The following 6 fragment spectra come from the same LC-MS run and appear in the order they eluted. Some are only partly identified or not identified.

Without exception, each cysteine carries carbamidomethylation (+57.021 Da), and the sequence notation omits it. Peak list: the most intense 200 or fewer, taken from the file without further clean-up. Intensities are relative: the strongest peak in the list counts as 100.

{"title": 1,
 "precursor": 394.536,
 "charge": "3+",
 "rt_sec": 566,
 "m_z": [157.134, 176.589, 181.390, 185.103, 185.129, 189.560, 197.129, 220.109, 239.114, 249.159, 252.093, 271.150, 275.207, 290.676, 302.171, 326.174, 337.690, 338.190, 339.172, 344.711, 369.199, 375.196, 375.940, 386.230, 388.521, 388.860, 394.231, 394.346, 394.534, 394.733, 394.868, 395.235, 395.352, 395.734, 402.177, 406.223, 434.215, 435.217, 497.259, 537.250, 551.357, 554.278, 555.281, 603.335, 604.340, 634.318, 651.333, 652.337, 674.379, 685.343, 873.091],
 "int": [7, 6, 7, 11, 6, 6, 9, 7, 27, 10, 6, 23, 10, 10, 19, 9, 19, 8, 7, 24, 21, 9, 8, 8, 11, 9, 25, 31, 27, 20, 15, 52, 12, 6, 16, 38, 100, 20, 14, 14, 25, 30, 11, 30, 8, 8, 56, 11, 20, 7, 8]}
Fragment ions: 369.199 y3 | 185.103 y3^2 | 497.259 y4 | 554.278 y5 | 651.333 y6 | 326.174 y6^2 | 271.150 b2 | 434.215 b3 | 685.343 b6 | 176.589 y3-17^2 | 537.250 y5-17 | 406.223 a3 | 394.534 p^3 | 394.868 p^3 iso1 | 435.217 b3 iso1 | 555.281 y5 iso1 | 652.337 y6 iso1
Proposed sequence: RNYPPGQHGR
Certainty: 99%
Not ruled out: -
Modifications: none
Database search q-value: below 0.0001
Neutral mass: 1180.586 Da

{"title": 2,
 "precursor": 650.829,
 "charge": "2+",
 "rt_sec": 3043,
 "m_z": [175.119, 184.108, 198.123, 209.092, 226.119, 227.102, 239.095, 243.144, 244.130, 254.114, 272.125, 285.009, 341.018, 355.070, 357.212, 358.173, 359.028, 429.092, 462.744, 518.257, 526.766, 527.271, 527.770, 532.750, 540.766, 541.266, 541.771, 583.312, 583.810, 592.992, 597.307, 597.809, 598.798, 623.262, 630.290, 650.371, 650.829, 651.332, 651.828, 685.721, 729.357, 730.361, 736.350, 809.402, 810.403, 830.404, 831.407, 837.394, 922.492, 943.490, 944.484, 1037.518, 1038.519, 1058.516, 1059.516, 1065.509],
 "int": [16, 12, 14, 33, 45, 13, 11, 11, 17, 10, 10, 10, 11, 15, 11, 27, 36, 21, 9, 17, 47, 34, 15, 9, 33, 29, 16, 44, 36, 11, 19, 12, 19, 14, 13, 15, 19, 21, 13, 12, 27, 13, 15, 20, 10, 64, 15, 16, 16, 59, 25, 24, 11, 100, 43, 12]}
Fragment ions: 175.119 y1 | 630.290 y4 | 729.357 y5 | 830.404 y6 | 943.490 y7 | 1058.516 y8 | 243.144 b2 | 358.173 b3 | 226.119 b2-17 | 650.829 p^2 | 357.212 int KDI | 651.332 p^2 iso1 | 651.828 p^2 iso2 | 730.361 y5 iso1 | 831.407 y6 iso1 | 1059.516 y8 iso1
Proposed sequence: NKDITVYYER
Certainty: 99%
Not ruled out: -
Modifications: none
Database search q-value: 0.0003
Neutral mass: 1299.643 Da

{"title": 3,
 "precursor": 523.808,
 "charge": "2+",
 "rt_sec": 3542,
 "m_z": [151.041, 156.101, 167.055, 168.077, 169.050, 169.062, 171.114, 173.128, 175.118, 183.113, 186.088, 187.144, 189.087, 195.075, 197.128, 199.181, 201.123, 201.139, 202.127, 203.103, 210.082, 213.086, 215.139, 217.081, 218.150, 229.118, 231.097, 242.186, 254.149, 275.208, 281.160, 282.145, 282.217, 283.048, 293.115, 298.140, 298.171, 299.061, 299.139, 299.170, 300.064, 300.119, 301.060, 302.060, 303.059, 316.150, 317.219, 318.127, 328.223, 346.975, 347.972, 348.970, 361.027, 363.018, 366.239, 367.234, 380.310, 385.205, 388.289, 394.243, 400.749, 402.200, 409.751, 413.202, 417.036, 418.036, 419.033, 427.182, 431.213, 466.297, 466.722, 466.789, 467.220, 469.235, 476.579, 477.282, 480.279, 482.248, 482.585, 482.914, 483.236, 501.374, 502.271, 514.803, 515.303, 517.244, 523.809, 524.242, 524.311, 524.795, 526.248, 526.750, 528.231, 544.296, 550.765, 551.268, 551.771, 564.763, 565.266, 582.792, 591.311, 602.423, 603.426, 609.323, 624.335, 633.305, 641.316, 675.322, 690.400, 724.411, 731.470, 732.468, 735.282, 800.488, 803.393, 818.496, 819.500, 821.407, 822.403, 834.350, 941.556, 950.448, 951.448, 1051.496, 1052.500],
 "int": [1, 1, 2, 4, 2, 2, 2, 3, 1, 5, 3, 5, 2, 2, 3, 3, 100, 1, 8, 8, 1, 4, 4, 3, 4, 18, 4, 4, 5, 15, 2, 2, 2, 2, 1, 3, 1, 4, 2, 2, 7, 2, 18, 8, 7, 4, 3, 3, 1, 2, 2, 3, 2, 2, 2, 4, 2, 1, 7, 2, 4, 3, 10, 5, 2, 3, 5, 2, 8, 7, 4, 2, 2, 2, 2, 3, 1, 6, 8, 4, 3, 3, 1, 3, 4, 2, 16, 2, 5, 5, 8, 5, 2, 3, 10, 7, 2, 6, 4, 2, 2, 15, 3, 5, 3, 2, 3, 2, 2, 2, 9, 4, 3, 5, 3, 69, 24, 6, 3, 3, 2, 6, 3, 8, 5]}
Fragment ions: 275.208 y2 | 388.289 y3 | 501.374 y4 | 602.423 y5 | 731.470 y6 | 366.239 y6^2 | 818.496 y7 | 409.751 y7^2 | 466.297 y8^2 | 229.118 b2 | 316.150 b3 | 800.488 y7-18 | 400.749 y7-18^2 | 298.140 b3-18 | 427.182 b4-18 | 528.231 b5-18 | 641.316 b6-18 | 201.123 a2 | 514.803 p-18^2 | 523.809 p^2 | 187.144 int TL-28 | 189.087 int SE-28 | 197.128 int TL-18 | 203.103 int ET-28 | 213.086 int ET-18 | 215.139 int TL | 217.081 int SE | 231.097 int ET | 242.186 int IK | 300.119 int SET-18 | 318.127 int SET | 328.223 int TLI | 431.213 int LSET | 202.127 a2 iso1 | 515.303 p-18^2 iso1 | 524.311 p^2 iso1 | 603.426 y5 iso1 | 732.468 y6 iso1 | 819.500 y7 iso1
Proposed sequence: DLSETLIKK
Certainty: 99%
Not ruled out: -
Modifications: none
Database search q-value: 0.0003
Neutral mass: 1045.601 Da

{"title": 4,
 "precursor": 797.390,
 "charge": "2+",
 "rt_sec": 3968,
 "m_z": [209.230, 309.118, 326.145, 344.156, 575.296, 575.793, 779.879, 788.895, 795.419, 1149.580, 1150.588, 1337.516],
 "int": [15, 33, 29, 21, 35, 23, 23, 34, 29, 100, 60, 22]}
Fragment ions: 795.419 y7 | 1149.580 y10 | 575.296 y10^2 | 344.156 b3 | 326.145 b3-18 | 575.793 y10^2 iso1 | 1150.588 y10 iso1
Proposed sequence: QSQTPQEYTAEAIK
Certainty: 60%
Not ruled out: -
Neutral mass: 1592.765 Da

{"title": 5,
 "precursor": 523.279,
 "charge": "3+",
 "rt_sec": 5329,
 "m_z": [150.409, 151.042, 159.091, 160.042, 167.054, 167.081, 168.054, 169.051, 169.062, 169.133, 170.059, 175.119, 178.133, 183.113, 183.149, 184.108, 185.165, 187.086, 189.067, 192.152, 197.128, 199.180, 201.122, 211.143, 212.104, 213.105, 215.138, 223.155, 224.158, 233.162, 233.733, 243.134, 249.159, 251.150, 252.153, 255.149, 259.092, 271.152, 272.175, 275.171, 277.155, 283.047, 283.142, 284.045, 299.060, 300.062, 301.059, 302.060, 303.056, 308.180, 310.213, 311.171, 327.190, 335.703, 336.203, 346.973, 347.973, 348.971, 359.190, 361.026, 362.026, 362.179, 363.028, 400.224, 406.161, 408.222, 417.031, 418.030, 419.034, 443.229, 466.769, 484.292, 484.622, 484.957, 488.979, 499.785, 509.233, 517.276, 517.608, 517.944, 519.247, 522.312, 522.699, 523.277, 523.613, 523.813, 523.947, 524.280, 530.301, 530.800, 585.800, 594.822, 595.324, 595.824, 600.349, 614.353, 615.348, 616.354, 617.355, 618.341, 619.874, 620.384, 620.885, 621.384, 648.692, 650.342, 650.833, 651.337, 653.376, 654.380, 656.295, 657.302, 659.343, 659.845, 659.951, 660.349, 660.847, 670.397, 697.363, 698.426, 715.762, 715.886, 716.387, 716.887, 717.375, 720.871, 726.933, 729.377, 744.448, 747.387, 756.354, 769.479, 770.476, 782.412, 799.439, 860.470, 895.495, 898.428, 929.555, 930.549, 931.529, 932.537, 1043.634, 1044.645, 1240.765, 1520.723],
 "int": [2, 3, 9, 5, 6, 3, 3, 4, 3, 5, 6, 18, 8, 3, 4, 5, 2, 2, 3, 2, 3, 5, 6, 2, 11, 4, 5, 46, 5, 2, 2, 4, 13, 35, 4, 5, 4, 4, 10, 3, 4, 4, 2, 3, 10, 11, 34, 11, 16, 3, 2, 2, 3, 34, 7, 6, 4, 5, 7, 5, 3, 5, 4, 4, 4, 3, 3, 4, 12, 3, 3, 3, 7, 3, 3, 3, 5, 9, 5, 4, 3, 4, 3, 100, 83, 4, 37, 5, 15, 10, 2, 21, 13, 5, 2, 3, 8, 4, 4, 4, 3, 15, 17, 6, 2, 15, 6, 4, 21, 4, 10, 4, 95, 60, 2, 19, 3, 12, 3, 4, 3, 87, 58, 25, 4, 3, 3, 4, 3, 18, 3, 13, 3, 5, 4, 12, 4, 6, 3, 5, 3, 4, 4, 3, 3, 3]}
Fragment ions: 175.119 y1 | 670.397 y5 | 335.703 y5^2 | 799.439 y6 | 400.224 y6^2 | 530.301 y8^2 | 594.822 y9^2 | 659.343 y10^2 | 715.886 y11^2 | 251.150 b2 | 509.233 b4 | 656.295 b5 | 898.428 b7 | 697.363 b11^2 | 443.229 y3-17 | 653.376 y5-17 | 327.190 y5-17^2 | 782.412 y6-17 | 895.495 y7-17 | 650.342 y10-18^2 | 650.833 y10-17^2 | 362.179 b3-18 | 223.155 a2 | 517.276 p-18^3 | 523.277 p^3 | 183.149 int PI-28 | 211.143 int PI | 215.138 int LE-28 | 243.134 int LE | 259.092 int EE | 406.161 int EEF | 519.247 int LEEF | 224.158 a2 iso1 | 252.153 b2 iso1 | 336.203 y5^2 iso1 | 517.608 p-18^3 iso1 | 517.944 p-18^3 iso2 | 523.613 p^3 iso1 | 523.947 p^3 iso2 | 524.280 p^3 iso3 | 530.800 y8^2 iso1 | 595.324 y9^2 iso1 | 595.824 y9^2 iso2 | 651.337 y10-17^2 iso1 | 654.380 y5-17 iso1 | 657.302 b5 iso1 | 659.845 y10^2 iso1 | 660.349 y10^2 iso2 | 660.847 y10^2 iso3 | 716.387 y11^2 iso1 | 716.887 y11^2 iso2
Proposed sequence: HLEEFLEPIRER
Certainty: 99%
Not ruled out: -
Modifications: none
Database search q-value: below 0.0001
Neutral mass: 1566.815 Da

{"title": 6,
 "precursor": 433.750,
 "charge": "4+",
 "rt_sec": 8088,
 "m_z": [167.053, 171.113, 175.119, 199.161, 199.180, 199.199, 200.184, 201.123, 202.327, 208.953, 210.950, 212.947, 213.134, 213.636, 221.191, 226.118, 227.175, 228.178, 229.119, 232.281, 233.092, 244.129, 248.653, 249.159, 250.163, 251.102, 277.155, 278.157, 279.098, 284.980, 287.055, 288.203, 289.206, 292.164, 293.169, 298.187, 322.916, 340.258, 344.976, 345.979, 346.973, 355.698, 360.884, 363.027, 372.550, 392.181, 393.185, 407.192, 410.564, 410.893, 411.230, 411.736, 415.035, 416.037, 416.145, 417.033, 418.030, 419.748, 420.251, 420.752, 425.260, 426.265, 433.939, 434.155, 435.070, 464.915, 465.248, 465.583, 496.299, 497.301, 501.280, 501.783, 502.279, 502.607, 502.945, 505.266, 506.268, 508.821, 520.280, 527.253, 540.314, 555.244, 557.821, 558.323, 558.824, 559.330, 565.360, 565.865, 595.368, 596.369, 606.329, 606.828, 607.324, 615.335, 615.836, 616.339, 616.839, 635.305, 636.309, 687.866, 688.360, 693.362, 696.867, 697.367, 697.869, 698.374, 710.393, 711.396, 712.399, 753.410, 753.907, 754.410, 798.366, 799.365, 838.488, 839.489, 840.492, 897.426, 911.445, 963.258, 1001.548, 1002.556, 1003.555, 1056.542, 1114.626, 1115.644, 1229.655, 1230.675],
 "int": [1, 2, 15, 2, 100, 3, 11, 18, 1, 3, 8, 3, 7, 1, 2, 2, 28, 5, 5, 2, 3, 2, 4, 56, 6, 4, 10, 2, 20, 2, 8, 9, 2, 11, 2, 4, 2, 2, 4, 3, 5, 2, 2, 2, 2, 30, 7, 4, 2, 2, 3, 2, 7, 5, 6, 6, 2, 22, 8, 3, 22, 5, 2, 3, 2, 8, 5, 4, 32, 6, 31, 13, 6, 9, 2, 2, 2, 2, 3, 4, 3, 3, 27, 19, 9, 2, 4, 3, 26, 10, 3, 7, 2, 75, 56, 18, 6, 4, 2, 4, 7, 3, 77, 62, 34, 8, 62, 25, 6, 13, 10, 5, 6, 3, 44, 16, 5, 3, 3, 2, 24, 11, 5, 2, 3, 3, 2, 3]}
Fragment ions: 175.119 y1 | 288.203 y2 | 425.260 y3 | 213.134 y3^2 | 496.299 y4 | 248.653 y4^2 | 595.368 y5 | 298.187 y5^2 | 710.393 y6 | 355.698 y6^2 | 838.488 y7 | 419.748 y7^2 | 1001.548 y8 | 501.280 y8^2 | 1114.626 y9 | 557.821 y9^2 | 1229.655 y10 | 615.335 y10^2 | 410.564 y10^3 | 696.867 y11^2 | 464.915 y11^3 | 753.410 y12^2 | 502.607 y12^3 | 227.175 b2 | 340.258 b3 | 693.362 y6-17 | 411.230 y7-17^2 | 606.329 y10-18^2 | 687.866 y11-18^2 | 688.360 y11-17^2 | 199.180 a2 | 171.113 int VA | 201.123 int DL-28 | 229.119 int DL | 244.129 int KD | 249.159 int LY-28 | 251.102 int YD-28 | 277.155 int LY | 279.098 int YD | 292.164 int YK | 392.181 int LYD | 407.192 int YKD | 505.266 int LLYD | 555.244 int YDLY | 200.184 a2 iso1 | 213.636 y3^2 iso1 | 228.178 b2 iso1 | 250.163 int LY-28 iso1 | 278.157 int LY iso1 | 289.206 y2 iso1 | 293.169 int YK iso1 | 393.185 int LYD iso1 | 420.251 y7^2 iso1 | 420.752 y7^2 iso2 | 426.265 y3 iso1 | 465.248 y11^3 iso1 | 465.583 y11^3 iso2 | 497.301 y4 iso1 | 501.783 y8^2 iso1 | 502.945 y12^3 iso1 | 558.323 y9^2 iso1 | 558.824 y9^2 iso2 | 559.330 y9^2 iso3 | 596.369 y5 iso1 | 615.836 y10^2 iso1 | 616.339 y10^2 iso2 | 616.839 y10^2 iso3 | 697.367 y11^2 iso1 | 697.869 y11^2 iso2 | 698.374 y11^2 iso3 | 711.396 y6 iso1 | 712.399 y6 iso2 | 753.907 y12^2 iso1 | 754.410 y12^2 iso2 | 839.489 y7 iso1 | 840.492 y7 iso2 | 1002.556 y8 iso1 | 1003.555 y8 iso2
Proposed sequence: LLLYDLYKDVAHLR
Certainty: 99%
Not ruled out: -
Modifications: none
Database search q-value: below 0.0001
Neutral mass: 1730.971 Da

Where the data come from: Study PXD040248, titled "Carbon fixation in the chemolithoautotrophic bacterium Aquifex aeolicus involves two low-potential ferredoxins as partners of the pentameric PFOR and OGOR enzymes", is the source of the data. Species of origin: Aquifex aeolicus. Sample details: strain: VF5; material: cells; medium: SME mineral medium with H2/CO2 and thiosulfate; time: late exponential phase; extract: soluble fraction. Digested with trypsin. Acquisition: HCD on Q Exactive.